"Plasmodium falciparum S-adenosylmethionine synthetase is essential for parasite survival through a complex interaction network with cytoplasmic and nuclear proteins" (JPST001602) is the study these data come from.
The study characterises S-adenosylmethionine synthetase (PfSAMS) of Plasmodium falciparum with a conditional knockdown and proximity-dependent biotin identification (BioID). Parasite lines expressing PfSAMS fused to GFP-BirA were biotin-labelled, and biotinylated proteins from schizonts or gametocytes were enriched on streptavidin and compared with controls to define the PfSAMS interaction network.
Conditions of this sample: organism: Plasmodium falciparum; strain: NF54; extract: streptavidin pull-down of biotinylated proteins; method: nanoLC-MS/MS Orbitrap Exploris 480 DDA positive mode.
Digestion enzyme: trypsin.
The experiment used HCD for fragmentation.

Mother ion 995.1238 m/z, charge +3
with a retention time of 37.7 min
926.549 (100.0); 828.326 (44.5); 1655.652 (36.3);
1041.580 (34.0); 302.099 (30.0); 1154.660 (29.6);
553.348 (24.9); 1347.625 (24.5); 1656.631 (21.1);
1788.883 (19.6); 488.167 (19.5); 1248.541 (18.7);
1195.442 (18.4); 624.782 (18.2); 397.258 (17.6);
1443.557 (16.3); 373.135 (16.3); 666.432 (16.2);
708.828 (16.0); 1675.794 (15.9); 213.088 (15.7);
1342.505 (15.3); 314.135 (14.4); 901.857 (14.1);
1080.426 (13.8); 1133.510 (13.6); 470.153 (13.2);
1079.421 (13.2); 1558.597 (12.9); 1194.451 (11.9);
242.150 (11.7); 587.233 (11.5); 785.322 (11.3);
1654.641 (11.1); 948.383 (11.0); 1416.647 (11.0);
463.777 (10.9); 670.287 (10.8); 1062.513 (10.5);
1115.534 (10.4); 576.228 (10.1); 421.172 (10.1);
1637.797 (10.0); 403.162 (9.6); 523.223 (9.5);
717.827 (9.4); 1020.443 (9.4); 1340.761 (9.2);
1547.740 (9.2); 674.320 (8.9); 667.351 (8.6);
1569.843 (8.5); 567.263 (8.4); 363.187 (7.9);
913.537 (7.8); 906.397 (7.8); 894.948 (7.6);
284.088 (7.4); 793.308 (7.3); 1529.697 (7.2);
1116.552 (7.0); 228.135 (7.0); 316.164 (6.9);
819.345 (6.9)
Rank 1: DGEADVFSYADDENDSVIDPYIGVHLK
Certainty: 90%
Mods: none
Precursor mass error: +3.0 ppm
Measured neutral mass: 2982.350 Da
Labelled peaks:
ion	m/z
b3-H2O	284.09
b3	302.10
b4	373.14
y3	397.26
y8++	463.78
b5-H2O	470.15
b5	488.17
y5	553.35
b6	587.23
y6	666.43
y8	926.55
y9	1041.58
y10	1154.66
y12	1340.76
y14	1569.84
Another precursor seems to contribute: VSFPDTFDMYDFC[+57.0215]SEK, 2+, precursor 994.41. Ions: y3 363.19, y4 523.22, y5 670.29, y7 948.38, y8 1079.42, y9 1194.45, y13 1654.64